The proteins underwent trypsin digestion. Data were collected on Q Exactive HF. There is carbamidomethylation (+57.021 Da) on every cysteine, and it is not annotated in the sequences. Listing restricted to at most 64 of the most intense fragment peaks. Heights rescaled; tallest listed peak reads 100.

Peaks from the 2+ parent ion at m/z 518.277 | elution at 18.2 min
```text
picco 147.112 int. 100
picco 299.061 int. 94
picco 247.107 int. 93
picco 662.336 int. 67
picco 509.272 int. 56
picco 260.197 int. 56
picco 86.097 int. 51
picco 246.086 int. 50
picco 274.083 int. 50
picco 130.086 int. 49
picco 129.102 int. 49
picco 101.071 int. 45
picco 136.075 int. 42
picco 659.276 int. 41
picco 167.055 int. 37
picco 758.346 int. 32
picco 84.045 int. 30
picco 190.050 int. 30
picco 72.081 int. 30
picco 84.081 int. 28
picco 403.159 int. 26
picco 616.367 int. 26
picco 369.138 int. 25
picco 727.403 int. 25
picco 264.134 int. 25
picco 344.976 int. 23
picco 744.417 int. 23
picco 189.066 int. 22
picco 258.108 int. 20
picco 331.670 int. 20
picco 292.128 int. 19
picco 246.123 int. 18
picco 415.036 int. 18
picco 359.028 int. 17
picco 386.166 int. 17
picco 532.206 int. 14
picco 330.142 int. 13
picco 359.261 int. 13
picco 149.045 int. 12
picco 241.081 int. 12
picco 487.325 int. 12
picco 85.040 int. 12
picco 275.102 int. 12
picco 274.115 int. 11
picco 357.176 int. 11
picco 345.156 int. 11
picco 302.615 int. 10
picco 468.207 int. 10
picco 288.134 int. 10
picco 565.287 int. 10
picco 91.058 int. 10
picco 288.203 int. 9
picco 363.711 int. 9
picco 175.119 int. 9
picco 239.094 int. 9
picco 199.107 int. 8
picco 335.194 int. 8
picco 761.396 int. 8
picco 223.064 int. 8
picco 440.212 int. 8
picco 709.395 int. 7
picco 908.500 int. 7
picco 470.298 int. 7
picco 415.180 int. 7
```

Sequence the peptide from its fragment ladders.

Precursor (2+) at m/z 518.277: neutral mass 1034.539 Da.

Take water plus a proton (19.018) as the start and read the y series from the C-terminus:
y1 147.112: +128.094 = K
y2 260.197: +113.085 = L/I
y3 359.261: +99.064 = V
y4 487.325: +128.064 = Q
y5 616.367: +129.042 = E
y6 744.417: +128.050 = Q
The gap from the last y ion to the whole peptide (MH+) is 291.13, which corresponds to a gap that could be Q + Y

Reading, N- to C-terminus: <gap 291.13>QEQVLK (unresolved stretches are given as masses). Any L could be I.

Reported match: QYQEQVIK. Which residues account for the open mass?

Gap 291.13 -> QY (291.122)
Its calculated mass is 1034.540 Da, and the precursor gives 1034.539.

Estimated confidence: high
Peak annotations:
- y1, 147.11
- prec-H2O++, 509.27
- y2, 260.20
- imm. L/I, 86.10
- y1-NH3, 130.09
- y1-H2O, 129.10
- a1, 101.07
- imm. Y, 136.08
- b5-H2O, 659.28
- b6-H2O, 758.35
- imm. E-H2O, 84.05
- imm. V, 72.08
- imm. K-NH3, 84.08
- b3-NH3, 403.16
- y5, 616.37
- y6-NH3, 727.40
- a2, 264.13
- y6, 744.42
- internal-QE, 258.11
- b2, 292.13
- internal-QEQ, 386.17
- b4-NH3, 532.21
- y3, 359.26
- y4, 487.33
- b2-NH3, 275.10
- b2-H2O, 274.12
- internal-EQV, 357.18
- y6-H2O++, 363.71
- y4-NH3, 470.30